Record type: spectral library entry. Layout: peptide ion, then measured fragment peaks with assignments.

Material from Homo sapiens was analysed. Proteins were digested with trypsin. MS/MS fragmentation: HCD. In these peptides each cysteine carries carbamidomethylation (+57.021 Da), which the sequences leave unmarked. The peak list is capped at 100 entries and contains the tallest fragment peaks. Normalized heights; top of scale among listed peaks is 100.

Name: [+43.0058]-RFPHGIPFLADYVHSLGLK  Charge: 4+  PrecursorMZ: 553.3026
1757.712  3
1567.566  2
1362.730  4 y12
1332.484  4
1215.679  12 y11
1103.571  4
1102.590  21 y10
1069.555  2
1031.548  14 y9
995.521  5 b8
956.481  5
916.525  9 y8
893.481  5
882.437  4 b15-NH3 2+
843.404  5
806.407  2
795.618  2
786.379  3
768.366  4
756.401  5
753.460  8 y7
751.399  19 b6
734.369  7 b6-NH3
730.401  6 y13 2+
723.404  20 a6
722.044  2
718.853  3
707.897  7
706.377  5
686.345  4
681.877  5 y12 2+
678.203  3
666.354  3
664.475  2
654.391  25 y6
651.859  4
647.838  9 b11 2+
638.315  24 b5
636.380  2 y6-H2O
627.358  4
622.360  4
621.290  7 b5-NH3
610.323  3 a5
608.339  6 y11 2+
600.808  2
593.296  2
581.294  6 b4
564.265  3 b4-NH3
544.276  13 internal PFLAD
524.352  3
517.334  20 y5
516.277  5 y9 2+
508.289  7
503.295  4
498.265  9 b8 2+
496.272  4
494.309  3
487.271  5 y13 3+
484.267  7
444.234  13 b3
430.303  10 y4
429.248  4 internal PFLA
395.205  4 internal HSLG
376.204  14 b6 2+
362.206  28
358.212  12 internal IPF
353.201  4
347.183  9 b2
344.144  3
327.700  5 y6 2+
319.661  100 b5 2+
317.219  8 y3
305.664  10
300.156  3 internal LAD
291.151  73 b4 2+
277.153  28
261.160  6 internal FL
260.197  3 y2
245.128  39 internal FP
243.134  3
235.144  5
233.165  11 internal FL-CO
225.098  4 internal HS
217.133  38 internal FP-CO
212.103  4
207.088  2 internal HS-H2O
201.124  2 internal SL
200.114  3 b1
199.181  4
193.671  2
175.119  5
157.134  4
147.113  11 y1
144.455  2
143.118  2
136.076  19 imm Y
133.777  4
130.086  11 y1-NH3
129.102  12 y1-H2O
120.081  7 imm F
Probability: 0.99

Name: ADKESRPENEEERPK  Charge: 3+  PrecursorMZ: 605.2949
1783.918  3
1666.864  3
1569.449  3
1450.286  3
1420.228  4
1412.635  2
1352.720  3
1333.538  3
1230.626  3
1127.561  7
1050.646  3
1010.192  3
901.458  6
871.931  10
814.404  23 y13 2+
814.218  3
805.905  8
793.860  3
787.401  4 y6
783.302  3
750.356  89 y12 2+
741.848  20 y12-NH3 2+
741.362  13
727.099  3
725.657  3
713.332  4
693.214  3
687.317  5
685.835  50 y11 2+
677.334  7 y11-H2O 2+ M+1
676.835  5 y11-H2O 2+
658.356  6 y5
644.464  3
644.414  3
637.572  3
628.782  5
621.793  5
620.213  3
612.786  3
612.156  2
600.507  3
599.963  9
599.289  10 precursor-H2O 3+
598.607  5
581.615  16 y14 3+
579.584  3
575.615  6
572.271  7
566.604  5
564.264  13 y9 2+
562.932  3
560.594  3
557.261  5
546.601  3
543.270  20 y13 3+
537.596  12
537.268  5
532.258  6
531.928  5
531.268  3
529.311  9 y4
525.592  3
517.547  3
500.575  4 y12 3+
483.297  3
481.096  3
462.555  3
462.242  4
448.549  4
446.235  4
445.963  3
444.206  11 b4
423.793  3
420.360  3
408.187  3
401.215  3
400.267  5 y3
395.994  3
315.166  3 b3
297.156  3 b3-H2O
244.165  8 y2
244.129  15 internal DK
241.082  2
240.134  5
238.608  2
227.113  4
226.118  21
210.016  3
209.091  3
201.086  3
190.894  3
187.071  15 b2
184.332  3
175.119  7
167.117  3
159.076  10 a2
158.436  2
147.112  4 y1
141.066  13
129.102  100 y1-H2O
Probability: 0.99